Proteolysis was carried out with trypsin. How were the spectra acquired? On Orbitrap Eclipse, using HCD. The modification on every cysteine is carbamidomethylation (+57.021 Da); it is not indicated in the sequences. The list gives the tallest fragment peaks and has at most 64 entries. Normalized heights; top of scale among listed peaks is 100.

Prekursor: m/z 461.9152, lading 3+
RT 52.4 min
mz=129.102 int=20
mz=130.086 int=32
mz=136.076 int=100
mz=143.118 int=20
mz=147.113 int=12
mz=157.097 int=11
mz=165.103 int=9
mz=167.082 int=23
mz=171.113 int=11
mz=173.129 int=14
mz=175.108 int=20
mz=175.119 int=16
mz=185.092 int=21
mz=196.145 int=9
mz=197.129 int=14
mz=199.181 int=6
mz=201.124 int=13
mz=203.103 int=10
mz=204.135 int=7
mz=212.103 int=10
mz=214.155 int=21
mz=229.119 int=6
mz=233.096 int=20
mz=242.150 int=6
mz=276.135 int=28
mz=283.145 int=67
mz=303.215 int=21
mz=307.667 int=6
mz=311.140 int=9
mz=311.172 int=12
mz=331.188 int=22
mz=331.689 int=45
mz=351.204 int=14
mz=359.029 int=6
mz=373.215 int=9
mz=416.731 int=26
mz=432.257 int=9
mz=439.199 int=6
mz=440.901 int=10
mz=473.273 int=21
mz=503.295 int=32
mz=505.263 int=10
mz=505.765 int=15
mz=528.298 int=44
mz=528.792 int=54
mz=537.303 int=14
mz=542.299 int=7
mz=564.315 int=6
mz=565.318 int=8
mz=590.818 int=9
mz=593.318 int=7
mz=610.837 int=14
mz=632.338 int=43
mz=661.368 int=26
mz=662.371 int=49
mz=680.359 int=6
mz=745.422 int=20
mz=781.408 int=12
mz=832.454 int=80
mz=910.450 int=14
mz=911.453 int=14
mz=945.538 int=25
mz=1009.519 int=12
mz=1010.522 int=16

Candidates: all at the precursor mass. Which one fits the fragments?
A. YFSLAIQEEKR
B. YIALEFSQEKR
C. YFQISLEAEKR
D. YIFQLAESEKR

Best fit: C

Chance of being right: 99%
Ions assigned: 136.076 Imm-Y, 173.129 internal IS-CO, 175.119 y1, 201.124 internal IS, 214.155 internal QI-CO, 242.150 internal QI, 276.135 internal FQ, 283.145 a2, 303.215 y2, 307.667 y5-H2O 2+, 311.140 b2, 373.215 y6 2+, 416.731 y7 2+, 432.257 y3, 439.199 b3, 473.273 y8 2+, 503.295 y4, 528.298 y9-H2O 2+, 528.792 y9-NH3 2+, 537.303 y9 2+, 610.837 y10 2+, 632.338 y5, 745.422 y6, 832.454 y7, 945.538 y8